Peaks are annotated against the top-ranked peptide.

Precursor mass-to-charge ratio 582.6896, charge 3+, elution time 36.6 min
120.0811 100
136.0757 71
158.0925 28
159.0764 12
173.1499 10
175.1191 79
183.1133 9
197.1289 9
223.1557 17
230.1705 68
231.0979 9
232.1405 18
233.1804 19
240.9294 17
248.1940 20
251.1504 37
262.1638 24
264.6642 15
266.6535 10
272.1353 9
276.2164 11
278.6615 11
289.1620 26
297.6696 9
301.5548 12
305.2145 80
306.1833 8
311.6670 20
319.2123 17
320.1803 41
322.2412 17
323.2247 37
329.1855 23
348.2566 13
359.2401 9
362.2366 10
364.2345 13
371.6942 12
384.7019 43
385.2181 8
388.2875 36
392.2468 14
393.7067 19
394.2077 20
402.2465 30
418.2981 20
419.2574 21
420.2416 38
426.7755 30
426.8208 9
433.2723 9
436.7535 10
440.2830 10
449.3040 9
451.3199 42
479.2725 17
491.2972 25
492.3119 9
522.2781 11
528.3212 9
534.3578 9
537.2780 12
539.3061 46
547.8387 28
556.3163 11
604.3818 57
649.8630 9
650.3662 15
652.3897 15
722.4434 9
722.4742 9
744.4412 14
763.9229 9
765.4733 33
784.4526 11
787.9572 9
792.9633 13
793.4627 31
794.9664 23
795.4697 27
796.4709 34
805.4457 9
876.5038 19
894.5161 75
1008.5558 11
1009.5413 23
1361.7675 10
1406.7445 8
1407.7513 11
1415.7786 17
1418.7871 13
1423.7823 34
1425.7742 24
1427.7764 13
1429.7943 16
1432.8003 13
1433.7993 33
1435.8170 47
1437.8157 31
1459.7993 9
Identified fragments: {"175.12": "y1", "232.14": "y2", "289.16": "y3", "402.25": "y4", "539.31": "y5", "652.39": "y6", "765.47": "y7", "894.52": "y8", "1009.54": "y9", "426.78": "b2²⁺", "491.30": "b3²⁺", "547.84": "b4²⁺", "604.38": "b5²⁺", "158.09": "y1-NH3", "272.14": "y3-NH3", "385.22": "y4-NH3", "522.28": "y5-NH3", "876.50": "y8-H2O", "364.23": "internal LLH", "305.21": "intact tag"}
Call: [+304.2071]-K[+304.2071]DELLHLGGR [confident]
Modified residues: a TMTpro tag on the N-terminus and a TMTpro tag on K1 | Calculated monoisotopic mass: 1745.0445 Da | Intensity explained: 29% | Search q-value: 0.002 | Observed mass: 1745.047 Da | Order taken from the database: none

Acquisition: The specimen is from Rattus norvegicus. Conditions of this sample: material: whole brain. The digest was prepared with trypsin. How were the spectra acquired? On Orbitrap Fusion, using HCD.